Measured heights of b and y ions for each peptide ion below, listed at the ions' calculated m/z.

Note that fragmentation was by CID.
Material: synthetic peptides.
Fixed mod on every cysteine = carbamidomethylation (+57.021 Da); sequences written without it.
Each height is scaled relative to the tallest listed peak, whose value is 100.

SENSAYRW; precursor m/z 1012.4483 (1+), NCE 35
BEGIN PEAKS
m/z 331.12 intensiteit 1 b3
m/z 361.20 intensiteit 1 y2
m/z 418.16 intensiteit 3 b4
m/z 489.19 intensiteit 4 b5
m/z 524.26 intensiteit 2 y3
m/z 595.30 intensiteit 5 y4
m/z 652.26 intensiteit 4 b6
m/z 682.33 intensiteit 7 y5
m/z 796.37 intensiteit 100 y6
m/z 808.36 intensiteit 46 b7
m/z 925.42 intensiteit 1 y7
END PEAKS

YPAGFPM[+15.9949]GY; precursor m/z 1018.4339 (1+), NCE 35
BEGIN PEAKS
m/z 332.16 intensiteit 3 b3
m/z 386.14 intensiteit 2 y3
m/z 389.18 intensiteit 1 b4
m/z 483.19 intensiteit 100 y4
m/z 536.25 intensiteit 29 b5
m/z 630.26 intensiteit 8 y5
m/z 633.30 intensiteit 3 b6
m/z 687.28 intensiteit 6 y6
m/z 758.32 intensiteit 5 y7
m/z 780.34 intensiteit 8 b7
m/z 837.36 intensiteit 10 b8
m/z 855.37 intensiteit 13 y8
END PEAKS

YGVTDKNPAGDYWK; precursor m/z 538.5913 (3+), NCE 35
BEGIN PEAKS
m/z 221.09 intensiteit 15 b2
m/z 320.16 intensiteit 10 b3
m/z 333.19 intensiteit 2 y2
m/z 334.66 intensiteit 1 y5++
m/z 370.17 intensiteit 1 y6++
m/z 389.69 intensiteit 3 b7++
m/z 418.70 intensiteit 42 y7++
m/z 421.21 intensiteit 5 b4
m/z 438.22 intensiteit 12 b8++
m/z 473.74 intensiteit 44 b9++
m/z 475.72 intensiteit 4 y8++
m/z 496.26 intensiteit 8 y3
m/z 502.25 intensiteit 4 b10++
m/z 559.76 intensiteit 5 b11++
m/z 597.28 intensiteit 17 y10++
m/z 611.28 intensiteit 5 y4
m/z 647.81 intensiteit 69 y11++
m/z 664.33 intensiteit 9 b6
m/z 668.30 intensiteit 100 y5
m/z 697.34 intensiteit 25 y12++
m/z 725.85 intensiteit 45 y13++
m/z 734.33 intensiteit 3 b13++
m/z 739.34 intensiteit 9 y6
m/z 778.37 intensiteit 19 b7
m/z 836.39 intensiteit 15 y7
m/z 875.43 intensiteit 1 b8
m/z 946.46 intensiteit 1 b9
m/z 950.44 intensiteit 2 y8
m/z 1003.48 intensiteit 1 b10
m/z 1078.53 intensiteit 1 y9
m/z 1118.51 intensiteit 1 b11
m/z 1193.56 intensiteit 1 y10
m/z 1281.57 intensiteit 1 b12
END PEAKS

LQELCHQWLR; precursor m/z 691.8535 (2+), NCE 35
BEGIN PEAKS
m/z 242.15 intensiteit 21 b2
m/z 288.20 intensiteit 13 y2
m/z 370.20 intensiteit 3 y5++
m/z 371.19 intensiteit 30 b3
m/z 391.19 intensiteit 1 b6++
m/z 450.22 intensiteit 6 y6++
m/z 455.22 intensiteit 1 b7++
m/z 474.28 intensiteit 45 y3
m/z 484.28 intensiteit 8 b4
m/z 506.76 intensiteit 9 y7++
m/z 548.26 intensiteit 1 b8++
m/z 571.28 intensiteit 58 y8++
m/z 602.34 intensiteit 60 y4
m/z 604.80 intensiteit 3 b9++
m/z 635.31 intensiteit 20 y9++
m/z 644.31 intensiteit 7 b5
m/z 739.40 intensiteit 75 y5
m/z 781.37 intensiteit 29 b6
m/z 899.43 intensiteit 100 y6
m/z 909.42 intensiteit 34 b7
m/z 1012.51 intensiteit 68 y7
m/z 1095.50 intensiteit 16 b8
m/z 1141.56 intensiteit 100 y8
m/z 1208.59 intensiteit 27 b9
m/z 1269.62 intensiteit 1 y9
END PEAKS

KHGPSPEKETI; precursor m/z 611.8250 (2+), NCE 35
BEGIN PEAKS
m/z 233.15 intensiteit 8 y2
m/z 266.16 intensiteit 13 b2
m/z 323.18 intensiteit 4 b3
m/z 362.19 intensiteit 2 y3
m/z 367.19 intensiteit 1 b7++
m/z 402.21 intensiteit 1 y7++
m/z 420.24 intensiteit 1 b4
m/z 450.74 intensiteit 1 y8++
m/z 490.29 intensiteit 14 y4
m/z 495.75 intensiteit 18 b9++
m/z 507.27 intensiteit 10 b5
m/z 546.28 intensiteit 72 b10++
m/z 547.78 intensiteit 100 y10++
m/z 619.33 intensiteit 1 y5
m/z 716.38 intensiteit 14 y6
m/z 733.36 intensiteit 16 b7
m/z 803.41 intensiteit 1 y7
m/z 861.46 intensiteit 13 b8
m/z 900.47 intensiteit 12 y8
m/z 957.49 intensiteit 48 y9
m/z 990.50 intensiteit 8 b9
m/z 1091.55 intensiteit 1 b10
m/z 1094.55 intensiteit 12 y10
END PEAKS